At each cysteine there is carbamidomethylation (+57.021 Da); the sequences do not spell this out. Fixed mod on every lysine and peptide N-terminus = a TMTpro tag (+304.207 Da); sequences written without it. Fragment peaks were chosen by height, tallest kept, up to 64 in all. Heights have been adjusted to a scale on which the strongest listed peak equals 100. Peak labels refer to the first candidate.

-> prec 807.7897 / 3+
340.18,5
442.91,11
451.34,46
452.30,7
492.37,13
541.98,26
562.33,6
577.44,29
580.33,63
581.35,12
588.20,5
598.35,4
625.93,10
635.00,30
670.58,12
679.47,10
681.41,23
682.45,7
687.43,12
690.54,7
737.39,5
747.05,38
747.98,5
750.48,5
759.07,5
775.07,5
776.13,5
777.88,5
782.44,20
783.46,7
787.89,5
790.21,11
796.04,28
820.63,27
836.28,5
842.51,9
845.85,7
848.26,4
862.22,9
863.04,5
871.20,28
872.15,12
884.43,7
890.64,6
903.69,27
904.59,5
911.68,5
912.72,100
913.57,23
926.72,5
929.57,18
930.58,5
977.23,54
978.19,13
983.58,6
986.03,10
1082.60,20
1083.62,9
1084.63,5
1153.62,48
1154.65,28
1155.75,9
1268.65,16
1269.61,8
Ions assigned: 442.91 (b(5)^2), 451.34 (y(1)), 452.30 (b(1)), 492.37 (b(6)^2), 541.98 (b(7)^2), 562.33 (y(2)-H2O), 577.44 (b(8)^2), 580.33 (y(2)), 581.35 (y(2) iso1), 625.93 (b(9)^2 or y(8)-H2O^2), 635.00 (y(8)^2), 670.58 (y(9)^2), 681.41 (y(3)), 682.45 (y(3) iso1), 690.54 (b(10)^2), 737.39 (b(4)), 747.05 (b(11)^2), 782.44 (y(4)), 783.46 (y(4) iso1), 820.63 (b(12)^2), 862.22 (b(13)-H2O^2), 871.20 (b(13)^2), 884.43 (b(5)), 912.72 (b(14)-H2O^2), 929.57 (y(5)), 930.58 (y(5) iso1), 977.23 (b(15)-H2O^2), 983.58 (b(6)), 986.03 (b(15)^2 or y(15)^2), 1082.60 (b(7)), 1083.62 (b(7) iso1), 1153.62 (b(8)), 1268.65 (y(8)), 1269.61 (y(8) iso1)
Candidates, best first: {"FTIAM[+15.9949]VVAPELFTTEK": "confident"}
PTMs: oxidation on M5
Elemental formula: C100[13C]14H183N19[15N]4O31S
Share of listed intensity explained: 73%
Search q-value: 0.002
Protein match: Glycogen debranching enzyme (AGL, P35573)
Location: 1381-1396
Protein's organism: Homo sapiens
Measured neutral mass: 2420.347 Da
Stretches of unproven order: T2-A4, P9-E10

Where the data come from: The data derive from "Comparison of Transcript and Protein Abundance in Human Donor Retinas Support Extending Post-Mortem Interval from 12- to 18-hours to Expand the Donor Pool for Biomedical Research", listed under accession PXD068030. Material from Homo sapiens was analysed. Sample conditions: material: retina (macular punch inferior to fovea); mixed in multiplex: post-mortem interval 12 h and 18 h, 7 donors; fraction: high pH fraction 34% acetonitrile. For digestion, trypsin was used. Instrument: Orbitrap Eclipse, CID. Fragment masses are of low resolution, good to about 0.5 m/z.